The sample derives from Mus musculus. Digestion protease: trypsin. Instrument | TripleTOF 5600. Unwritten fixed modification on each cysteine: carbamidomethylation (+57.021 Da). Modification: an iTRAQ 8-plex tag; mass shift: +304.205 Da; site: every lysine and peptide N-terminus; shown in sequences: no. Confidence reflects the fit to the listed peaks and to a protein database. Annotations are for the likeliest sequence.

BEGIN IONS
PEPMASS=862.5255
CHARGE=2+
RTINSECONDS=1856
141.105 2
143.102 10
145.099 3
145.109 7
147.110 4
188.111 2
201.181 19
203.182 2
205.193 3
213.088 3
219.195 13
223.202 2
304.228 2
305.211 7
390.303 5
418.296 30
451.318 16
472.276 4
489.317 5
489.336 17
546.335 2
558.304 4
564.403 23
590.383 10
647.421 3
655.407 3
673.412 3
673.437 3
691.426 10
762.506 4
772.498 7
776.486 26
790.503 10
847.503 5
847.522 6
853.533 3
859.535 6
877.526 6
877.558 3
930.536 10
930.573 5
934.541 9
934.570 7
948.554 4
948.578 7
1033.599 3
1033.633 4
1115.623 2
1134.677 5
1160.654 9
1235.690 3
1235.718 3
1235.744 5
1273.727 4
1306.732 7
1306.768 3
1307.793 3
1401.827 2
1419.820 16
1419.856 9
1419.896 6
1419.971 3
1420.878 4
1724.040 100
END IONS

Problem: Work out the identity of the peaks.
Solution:
- 451.318: y_1
- 564.403: y_2
- 776.486: y_4
- 847.522: y_5
- 934.541: y_6
- 1033.633: y_7
- 1134.677: y_8
- 1235.718: y_9
- 1306.768: y_10
- 418.296: b_1
- 489.336: b_2
- 590.383: b_3
- 691.426: b_4
- 790.503: b_5
- 877.526: b_6
- 948.578: b_7
- 1160.654: b_9
- 1273.727: b_10
- 673.412: b_4-H2O
- 772.498: b_5-H2O
- 859.535: b_6-H2O
- 930.573: b_7-H2O
- 390.303: a_1
- 762.506: a_5
- 853.533: precursor-H2O^2+
- 1724.040: precursor
- 213.088: int(PD)

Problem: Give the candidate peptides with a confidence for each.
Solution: LATTVSAPDLK
Est. probability: 0.99

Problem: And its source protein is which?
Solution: Microtubule-associated protein 4 (Map4, P27546), residues 896 to 906.

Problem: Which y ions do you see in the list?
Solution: y1, y2, y4, y5, y6, y7, y8, y9 and y10.